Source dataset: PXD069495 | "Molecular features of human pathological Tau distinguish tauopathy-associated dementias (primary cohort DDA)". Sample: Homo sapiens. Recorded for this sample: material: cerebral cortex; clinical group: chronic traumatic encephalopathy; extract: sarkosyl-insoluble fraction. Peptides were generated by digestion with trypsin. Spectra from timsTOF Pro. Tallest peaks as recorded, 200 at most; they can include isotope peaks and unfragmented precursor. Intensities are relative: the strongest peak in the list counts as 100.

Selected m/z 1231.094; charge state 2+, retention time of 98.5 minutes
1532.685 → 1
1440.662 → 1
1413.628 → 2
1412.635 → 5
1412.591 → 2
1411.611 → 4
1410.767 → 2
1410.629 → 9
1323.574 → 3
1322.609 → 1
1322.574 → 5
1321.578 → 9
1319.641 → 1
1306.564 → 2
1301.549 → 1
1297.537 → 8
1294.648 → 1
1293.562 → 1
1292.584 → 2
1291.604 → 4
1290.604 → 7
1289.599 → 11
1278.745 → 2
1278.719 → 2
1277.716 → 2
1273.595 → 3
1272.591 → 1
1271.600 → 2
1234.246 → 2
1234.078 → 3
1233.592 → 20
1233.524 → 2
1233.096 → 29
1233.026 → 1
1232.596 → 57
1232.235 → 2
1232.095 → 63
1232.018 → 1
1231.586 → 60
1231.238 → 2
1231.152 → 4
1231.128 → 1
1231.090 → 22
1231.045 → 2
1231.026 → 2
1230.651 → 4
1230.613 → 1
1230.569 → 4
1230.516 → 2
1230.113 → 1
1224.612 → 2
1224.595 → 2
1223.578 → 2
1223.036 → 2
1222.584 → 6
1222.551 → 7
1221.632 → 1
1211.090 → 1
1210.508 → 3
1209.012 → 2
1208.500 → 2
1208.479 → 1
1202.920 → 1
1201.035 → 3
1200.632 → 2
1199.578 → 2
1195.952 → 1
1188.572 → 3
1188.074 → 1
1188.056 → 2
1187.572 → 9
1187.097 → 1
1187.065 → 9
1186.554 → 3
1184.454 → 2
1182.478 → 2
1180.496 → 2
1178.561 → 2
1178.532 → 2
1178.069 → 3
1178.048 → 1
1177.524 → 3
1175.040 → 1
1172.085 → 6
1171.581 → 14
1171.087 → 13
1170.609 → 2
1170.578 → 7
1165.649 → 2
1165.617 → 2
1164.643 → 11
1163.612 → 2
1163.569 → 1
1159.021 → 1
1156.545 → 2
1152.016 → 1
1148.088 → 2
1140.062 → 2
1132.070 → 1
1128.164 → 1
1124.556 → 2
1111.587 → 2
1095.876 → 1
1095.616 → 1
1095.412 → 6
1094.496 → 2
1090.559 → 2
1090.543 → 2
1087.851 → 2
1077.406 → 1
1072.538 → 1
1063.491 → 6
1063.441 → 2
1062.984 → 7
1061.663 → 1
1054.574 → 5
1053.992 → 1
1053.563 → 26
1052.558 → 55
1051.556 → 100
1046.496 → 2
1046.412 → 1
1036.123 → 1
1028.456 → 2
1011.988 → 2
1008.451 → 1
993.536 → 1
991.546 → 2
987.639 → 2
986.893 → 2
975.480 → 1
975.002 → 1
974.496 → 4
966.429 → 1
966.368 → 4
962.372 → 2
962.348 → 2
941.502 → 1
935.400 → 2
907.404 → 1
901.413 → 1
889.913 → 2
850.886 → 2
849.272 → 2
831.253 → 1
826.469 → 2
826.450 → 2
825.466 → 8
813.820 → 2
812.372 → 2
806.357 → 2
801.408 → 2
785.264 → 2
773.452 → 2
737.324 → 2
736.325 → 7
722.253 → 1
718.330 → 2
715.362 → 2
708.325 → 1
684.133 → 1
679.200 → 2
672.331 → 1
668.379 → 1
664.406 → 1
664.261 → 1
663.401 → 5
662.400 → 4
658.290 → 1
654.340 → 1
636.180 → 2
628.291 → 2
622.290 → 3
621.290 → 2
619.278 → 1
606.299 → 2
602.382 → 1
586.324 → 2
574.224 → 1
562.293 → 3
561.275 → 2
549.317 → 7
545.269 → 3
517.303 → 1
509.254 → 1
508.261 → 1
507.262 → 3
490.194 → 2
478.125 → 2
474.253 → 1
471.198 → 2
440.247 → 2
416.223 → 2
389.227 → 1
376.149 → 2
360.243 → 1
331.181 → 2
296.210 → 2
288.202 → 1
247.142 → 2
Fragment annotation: 288.202 is y2 +IR | 549.317 is y4 +NF | 662.400 is y5 +L | 825.466 is y6 +Y | 1051.556 is y8 +PE | 1164.643 is y9 +I | 1277.716 is y10 +L | 247.142 is b2 +VF | 1184.454 is b9 | 1297.537 is b10 +L | 1410.629 is b11 +I | 1222.584 is precursor-NH3++ | 1231.090 is precursor++ | 826.469 is y6 13C | 1052.558 is y8 13C | 1053.563 is y8 13C2 | 1054.574 is y8 13C3 | 1165.649 is y9 13C | 1278.719 is y10 13C
Proposed peptide: VFIM(+31.99)DNC(+71.04)EELIPEYLNFIR - very weak, 35%